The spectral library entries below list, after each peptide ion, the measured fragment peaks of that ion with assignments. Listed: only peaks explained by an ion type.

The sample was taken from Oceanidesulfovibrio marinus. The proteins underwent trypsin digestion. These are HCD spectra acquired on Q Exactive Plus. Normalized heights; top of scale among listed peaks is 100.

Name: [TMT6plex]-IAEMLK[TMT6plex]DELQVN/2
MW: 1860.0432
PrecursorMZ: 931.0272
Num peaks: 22
133.061 7 y1
228.134 4 QV internal
230.170 54 tag ion
232.129 4 y2
242.150 4 LQ internal
315.259 16 a1
343.253 34 b1
414.291 11 b2
543.334 17 b3
572.861 9 b6^2
630.374 44 b7^2
674.375 8 b4
694.895 32 b8^2
751.438 29 b9^2
787.457 5 b5
815.467 100 b10^2
865.001 53 b11^2
922.512 90 precursor-NH3^2
1074.599 4 y7
1187.676 4 y8
1318.726 4 y9
1518.803 7 y11
Conf.: 0.99